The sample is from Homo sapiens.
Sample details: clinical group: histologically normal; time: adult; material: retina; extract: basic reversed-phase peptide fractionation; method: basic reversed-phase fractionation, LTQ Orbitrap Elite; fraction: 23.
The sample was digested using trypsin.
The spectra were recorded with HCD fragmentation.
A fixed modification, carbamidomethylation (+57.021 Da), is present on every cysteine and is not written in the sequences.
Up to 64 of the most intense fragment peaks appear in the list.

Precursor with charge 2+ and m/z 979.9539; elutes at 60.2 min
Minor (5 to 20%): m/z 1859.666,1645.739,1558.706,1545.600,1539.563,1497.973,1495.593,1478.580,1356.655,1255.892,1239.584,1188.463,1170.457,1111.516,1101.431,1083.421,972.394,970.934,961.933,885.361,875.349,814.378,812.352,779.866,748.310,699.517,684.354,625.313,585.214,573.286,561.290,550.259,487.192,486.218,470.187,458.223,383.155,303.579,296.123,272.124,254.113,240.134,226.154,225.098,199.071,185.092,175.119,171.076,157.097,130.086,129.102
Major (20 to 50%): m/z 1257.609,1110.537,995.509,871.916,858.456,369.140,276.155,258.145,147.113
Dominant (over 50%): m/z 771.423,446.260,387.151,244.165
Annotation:
y1-H2O	129.102
y1-NH3	130.086
y1	147.113
internal SP-CO	157.097
internal SP	185.092
b2-H2O	199.071
internal HS	225.098
internal SPS-H2O	254.113
y2-H2O	258.145
internal SPS	272.124
y2	276.155
b3-H2O	296.123
b4-H2O	383.155
internal PSSD	387.151
y4	446.260
b5-H2O	470.187
internal PSSDV	486.218
internal FDHS	487.192
y5	561.290
b6-H2O	585.214
internal PIDGLE	625.313
b14-H2O^2+	748.310
y7	771.423
y14^2+	779.866
y15-H2O^2+	814.378
y8	858.456
y16^2+	871.916
precursor-H2O^2+	970.934
y9	995.509
b10-H2O	1083.421
b10	1101.431
y10	1110.537
b11-H2O	1170.457
b11	1188.463
y11-H2O	1239.584
y11	1257.609
y12	1356.655
y15	1645.739
Suggested sequence: ESPSSDVFDHSPIDGLEK
Chance of being right: 0.99
PTMs: none; Monoisotopic mass: 1957.8905 Da; Bonds covered: 13 of 17; Source protein: Ankyrin-3 (ANK3, Q12955); Species: Homo sapiens; Precursor neutral mass: 1957.893 Da; Order taken from the database: E1-S2, S5-D6, P12-I13, G15-L16